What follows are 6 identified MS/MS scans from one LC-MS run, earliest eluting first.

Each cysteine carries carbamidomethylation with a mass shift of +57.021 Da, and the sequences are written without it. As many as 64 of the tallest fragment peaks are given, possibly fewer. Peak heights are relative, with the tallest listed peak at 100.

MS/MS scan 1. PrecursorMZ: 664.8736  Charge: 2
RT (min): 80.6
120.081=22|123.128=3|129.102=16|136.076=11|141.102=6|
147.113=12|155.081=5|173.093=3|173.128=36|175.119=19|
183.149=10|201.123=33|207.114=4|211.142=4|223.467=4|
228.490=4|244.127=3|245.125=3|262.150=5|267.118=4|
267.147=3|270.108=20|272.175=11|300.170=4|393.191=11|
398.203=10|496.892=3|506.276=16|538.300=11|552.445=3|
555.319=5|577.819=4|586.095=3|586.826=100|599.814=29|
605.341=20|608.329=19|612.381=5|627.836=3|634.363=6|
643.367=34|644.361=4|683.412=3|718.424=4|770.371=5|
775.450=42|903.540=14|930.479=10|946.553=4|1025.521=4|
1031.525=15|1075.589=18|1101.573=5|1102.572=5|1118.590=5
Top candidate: [+43.0058]-LPGDKGLVLMSR
Certainty: 0.99
Error: +3.3 ppm
Protein's organism: Homo sapiens
What each peak is:
120.081=22 [none]|123.128=3 [none]|129.102=16 [a1]|136.076=11 [none]|141.102=6 [none]|
147.113=12 [none]|155.081=5 [int(PG)]|173.093=3 [none]|173.128=36 [none]|175.119=19 [y1]|
183.149=10 [none]|201.123=33 [none]|207.114=4 [none]|211.142=4 [none]|223.467=4 [none]|
228.490=4 [none]|244.127=3 [int(DK)]|245.125=3 [y2-NH3]|262.150=5 [y2]|267.118=4 [none]|
267.147=3 [none]|270.108=20 [int(PGD)]|272.175=11 [none]|300.170=4 [none]|393.191=11 [y3]|
398.203=10 [int(PGDK)]|496.892=3 [none]|506.276=16 [y4]|538.300=11 [y10 2+]|552.445=3 [none]|
555.319=5 [none]|577.819=4 [b11 2+]|586.095=3 [none]|586.826=100 [y11 2+]|599.814=29 [none]|
605.341=20 [y5]|608.329=19 [none]|612.381=5 [none]|627.836=3 [none]|634.363=6 [none]|
643.367=34 [none]|644.361=4 [none]|683.412=3 [none]|718.424=4 [y6]|770.371=5 [none]|
775.450=42 [y7]|903.540=14 [y8]|930.479=10 [none]|946.553=4 [none]|1025.521=4 [none]|
1031.525=15 [none]|1075.589=18 [y10]|1101.573=5 [none]|1102.572=5 [none]|1118.590=5 [none]

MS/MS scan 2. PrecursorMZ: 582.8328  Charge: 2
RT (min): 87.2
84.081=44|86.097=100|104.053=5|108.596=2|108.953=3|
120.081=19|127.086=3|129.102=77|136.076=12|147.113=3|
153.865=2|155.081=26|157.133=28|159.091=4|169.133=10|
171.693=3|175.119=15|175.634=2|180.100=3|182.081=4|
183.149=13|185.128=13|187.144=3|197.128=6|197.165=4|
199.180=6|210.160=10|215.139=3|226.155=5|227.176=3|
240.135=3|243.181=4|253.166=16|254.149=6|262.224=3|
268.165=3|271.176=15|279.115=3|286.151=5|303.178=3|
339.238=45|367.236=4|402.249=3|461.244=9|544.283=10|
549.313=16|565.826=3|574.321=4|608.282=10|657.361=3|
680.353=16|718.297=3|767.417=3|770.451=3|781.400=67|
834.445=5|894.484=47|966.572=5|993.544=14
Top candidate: [+43.0058]-KVITMFVQR
Certainty: 0.99
Error: +2.2 ppm
Protein's organism: Homo sapiens
What each peak is:
84.081=44 [imm. K-NH3]|86.097=100 [imm. L/I]|104.053=5 [imm. M]|108.596=2 [none]|108.953=3 [none]|
120.081=19 [imm. F]|127.086=3 [none]|129.102=77 [none]|136.076=12 [none]|147.113=3 [none]|
153.865=2 [none]|155.081=26 [none]|157.133=28 [none]|159.091=4 [none]|169.133=10 [none]|
171.693=3 [none]|175.119=15 [y1]|175.634=2 [none]|180.100=3 [none]|182.081=4 [none]|
183.149=13 [none]|185.128=13 [none]|187.144=3 [int(IT-CO)]|197.128=6 [int(IT-H2O)]|197.165=4 [none]|
199.180=6 [none]|210.160=10 [none]|215.139=3 [int(IT)]|226.155=5 [none]|227.176=3 [none]|
240.135=3 [none]|243.181=4 [a2]|253.166=16 [b2-H2O]|254.149=6 [b2-NH3]|262.224=3 [none]|
268.165=3 [none]|271.176=15 [b2]|279.115=3 [int(MF)]|286.151=5 [y2-NH3]|303.178=3 [y2]|
339.238=45 [none]|367.236=4 [b3-NH3]|402.249=3 [y3]|461.244=9 [none]|544.283=10 [none]|
549.313=16 [y4]|565.826=3 [none]|574.321=4 [prec-NH3 2+]|608.282=10 [none]|657.361=3 [none]|
680.353=16 [y5]|718.297=3 [none]|767.417=3 [none]|770.451=3 [none]|781.400=67 [y6]|
834.445=5 [none]|894.484=47 [y7]|966.572=5 [none]|993.544=14 [y8]

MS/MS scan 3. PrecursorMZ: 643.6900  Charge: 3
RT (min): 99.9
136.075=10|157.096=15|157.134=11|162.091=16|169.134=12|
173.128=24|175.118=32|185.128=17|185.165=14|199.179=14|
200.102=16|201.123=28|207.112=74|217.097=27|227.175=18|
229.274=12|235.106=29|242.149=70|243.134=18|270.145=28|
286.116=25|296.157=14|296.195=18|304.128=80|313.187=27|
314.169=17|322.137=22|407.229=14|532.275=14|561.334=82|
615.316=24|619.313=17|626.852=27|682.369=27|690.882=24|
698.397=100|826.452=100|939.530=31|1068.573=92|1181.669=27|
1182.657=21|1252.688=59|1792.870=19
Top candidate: FSSLLQALEIQHTTALR via the M+1 peak
Certainty: 0.90
Protein's organism: Homo sapiens
What each peak is:
136.075=10 [none]|157.096=15 [none]|157.134=11 [int(AL-CO)]|162.091=16 [none]|169.134=12 [none]|
173.128=24 [int(SL-CO)]|175.118=32 [y1]|185.128=17 [int(AL)]|185.165=14 [none]|199.179=14 [int(LL-CO)]|
200.102=16 [int(QA)]|201.123=28 [int(SL)]|207.112=74 [a2]|217.097=27 [b2-H2O]|227.175=18 [int(LL)]|
229.274=12 [none]|235.106=29 [b2]|242.149=70 [int(LQ)]|243.134=18 [int(LE)]|270.145=28 [none]|
286.116=25 [none]|296.157=14 [none]|296.195=18 [none]|304.128=80 [b3-H2O]|313.187=27 [int(LQA)]|
314.169=17 [int(ALE)]|322.137=22 [b3]|407.229=14 [none]|532.275=14 [none]|561.334=82 [y5]|
615.316=24 [none]|619.313=17 [none]|626.852=27 [y11 2+]|682.369=27 [y12-NH3 2+]|690.882=24 [y12 2+]|
698.397=100 [y6]|826.452=100 [y7]|939.530=31 [y8]|1068.573=92 [y9]|1181.669=27 [y10]|
1182.657=21 [none]|1252.688=59 [y11]|1792.870=19 [none]

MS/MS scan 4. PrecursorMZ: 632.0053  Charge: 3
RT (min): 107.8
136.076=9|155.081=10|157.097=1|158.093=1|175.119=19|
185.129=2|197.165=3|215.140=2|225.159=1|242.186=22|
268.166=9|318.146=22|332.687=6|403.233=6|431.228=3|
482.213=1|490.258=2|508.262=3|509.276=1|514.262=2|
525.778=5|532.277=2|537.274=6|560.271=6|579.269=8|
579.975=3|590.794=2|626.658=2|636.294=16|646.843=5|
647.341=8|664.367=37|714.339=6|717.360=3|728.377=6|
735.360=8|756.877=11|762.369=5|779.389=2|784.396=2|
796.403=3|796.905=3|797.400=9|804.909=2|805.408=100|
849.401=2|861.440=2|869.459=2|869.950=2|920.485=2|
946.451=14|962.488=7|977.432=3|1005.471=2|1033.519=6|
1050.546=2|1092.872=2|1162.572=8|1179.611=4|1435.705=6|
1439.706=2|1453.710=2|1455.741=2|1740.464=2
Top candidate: [+43.0058]-LKPGYLEATVDWFRR
Certainty: 0.99
Error: +2.3 ppm
Protein's organism: Homo sapiens
What each peak is:
136.076=9 [imm. Y]|155.081=10 [int(PG)]|157.097=1 [b1]|158.093=1 [y1-NH3]|175.119=19 [y1]|
185.129=2 [none]|197.165=3 [none]|215.140=2 [none]|225.159=1 [none]|242.186=22 [none]|
268.166=9 [b2-NH3]|318.146=22 [int(PGY)]|332.687=6 [y4 2+]|403.233=6 [none]|431.228=3 [int(PGYL)]|
482.213=1 [none]|490.258=2 [y7 2+]|508.262=3 [none]|509.276=1 [none]|514.262=2 [none]|
525.778=5 [y8 2+]|532.277=2 [none]|537.274=6 [y13 3+]|560.271=6 [int(PGYLE)]|579.269=8 [none]|
579.975=3 [y14 3+]|590.794=2 [none]|626.658=2 [none]|636.294=16 [none]|646.843=5 [y10 2+]|
647.341=8 [y4-NH3]|664.367=37 [y4]|714.339=6 [none]|717.360=3 [none]|728.377=6 [y11 2+]|
735.360=8 [none]|756.877=11 [y12 2+]|762.369=5 [y5-NH3]|779.389=2 [y5]|784.396=2 [none]|
796.403=3 [y13-H2O 2+]|796.905=3 [y13-NH3 2+]|797.400=9 [none]|804.909=2 [none]|805.408=100 [y13 2+]|
849.401=2 [none]|861.440=2 [y6-NH3]|869.459=2 [y14 2+]|869.950=2 [none]|920.485=2 [none]|
946.451=14 [none]|962.488=7 [y7-NH3]|977.432=3 [none]|1005.471=2 [none]|1033.519=6 [y8-NH3]|
1050.546=2 [y8]|1092.872=2 [none]|1162.572=8 [y9-NH3]|1179.611=4 [none]|1435.705=6 [none]|
1439.706=2 [none]|1453.710=2 [none]|1455.741=2 [y11]|1740.464=2 [none]

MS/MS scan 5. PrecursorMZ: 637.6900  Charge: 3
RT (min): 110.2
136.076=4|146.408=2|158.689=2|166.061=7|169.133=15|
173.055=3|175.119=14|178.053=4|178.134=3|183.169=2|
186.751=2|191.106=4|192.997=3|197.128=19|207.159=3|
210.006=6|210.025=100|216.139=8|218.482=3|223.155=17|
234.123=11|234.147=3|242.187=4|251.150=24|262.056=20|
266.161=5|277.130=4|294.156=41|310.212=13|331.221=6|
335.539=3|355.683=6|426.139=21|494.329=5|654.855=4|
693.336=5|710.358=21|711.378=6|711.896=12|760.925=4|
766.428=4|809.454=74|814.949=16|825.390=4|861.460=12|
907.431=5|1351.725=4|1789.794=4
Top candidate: [+43.0058]-LHPVILASIVDSYERR
Certainty: 0.99
Error: +5.6 ppm
Protein's organism: Homo sapiens
What each peak is:
136.076=4 [imm. Y]|146.408=2 [none]|158.689=2 [none]|166.061=7 [none]|169.133=15 [none]|
173.055=3 [none]|175.119=14 [y1]|178.053=4 [none]|178.134=3 [none]|183.169=2 [none]|
186.751=2 [none]|191.106=4 [none]|192.997=3 [none]|197.128=19 [none]|207.159=3 [none]|
210.006=6 [none]|210.025=100 [none]|216.139=8 [none]|218.482=3 [none]|223.155=17 [none]|
234.123=11 [none]|234.147=3 [none]|242.187=4 [none]|251.150=24 [none]|262.056=20 [none]|
266.161=5 [a2]|277.130=4 [none]|294.156=41 [b2]|310.212=13 [int(PVI)]|331.221=6 [y2]|
335.539=3 [none]|355.683=6 [y5 2+]|426.139=21 [none]|494.329=5 [none]|654.855=4 [y11 2+]|
693.336=5 [y5-NH3]|710.358=21 [y5]|711.378=6 [none]|711.896=12 [none]|760.925=4 [y13 2+]|
766.428=4 [none]|809.454=74 [y14 2+]|814.949=16 [none]|825.390=4 [y6]|861.460=12 [none]|
907.431=5 [y7-NH3]|1351.725=4 [none]|1789.794=4 [none]

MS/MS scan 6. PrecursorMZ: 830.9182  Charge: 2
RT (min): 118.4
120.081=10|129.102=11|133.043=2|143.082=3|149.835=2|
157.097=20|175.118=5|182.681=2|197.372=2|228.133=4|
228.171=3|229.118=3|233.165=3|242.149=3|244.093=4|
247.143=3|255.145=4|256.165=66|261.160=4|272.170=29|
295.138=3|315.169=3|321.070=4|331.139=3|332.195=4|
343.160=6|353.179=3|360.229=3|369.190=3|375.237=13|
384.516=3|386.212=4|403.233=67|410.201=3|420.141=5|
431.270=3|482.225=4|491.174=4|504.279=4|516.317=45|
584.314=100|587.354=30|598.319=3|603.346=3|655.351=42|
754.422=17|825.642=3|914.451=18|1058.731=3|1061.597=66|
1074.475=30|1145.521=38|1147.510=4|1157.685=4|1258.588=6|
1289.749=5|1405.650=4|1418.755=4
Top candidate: [+43.0058]-LVFLACCVAPTNPR
Certainty: 0.99
Error: -0.4 ppm
Protein's organism: Homo sapiens
What each peak is:
120.081=10 [imm. F]|129.102=11 [a1]|133.043=2 [imm. C(cam)]|143.082=3 [none]|149.835=2 [none]|
157.097=20 [b1]|175.118=5 [y1]|182.681=2 [none]|197.372=2 [none]|228.133=4 [none]|
228.171=3 [a2]|229.118=3 [none]|233.165=3 [int(FL-CO)]|242.149=3 [none]|244.093=4 [none]|
247.143=3 [int(VF)]|255.145=4 [y2-NH3]|256.165=66 [b2]|261.160=4 [int(FL)]|272.170=29 [y2]|
295.138=3 [none]|315.169=3 [none]|321.070=4 [int(CC)]|331.139=3 [none]|332.195=4 [int(FLA)]|
343.160=6 [none]|353.179=3 [none]|360.229=3 [int(VFL)]|369.190=3 [y3-NH3]|375.237=13 [a3]|
384.516=3 [none]|386.212=4 [y3]|403.233=67 [b3]|410.201=3 [int(PTNP)]|420.141=5 [none]|
431.270=3 [none]|482.225=4 [none]|491.174=4 [int(ACCV)]|504.279=4 [none]|516.317=45 [b4]|
584.314=100 [y5]|587.354=30 [b5]|598.319=3 [none]|603.346=3 [none]|655.351=42 [y6]|
754.422=17 [y7]|825.642=3 [none]|914.451=18 [y8]|1058.731=3 [none]|1061.597=66 [none]|
1074.475=30 [y9]|1145.521=38 [y10]|1147.510=4 [none]|1157.685=4 [none]|1258.588=6 [none]|
1289.749=5 [none]|1405.650=4 [none]|1418.755=4 [none]

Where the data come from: Source organism: Homo sapiens. Sample conditions: material: cultured cells; fraction: HILIC fraction 10. The digest was prepared with trypsin. The technique used to fragment the peptides was HCD.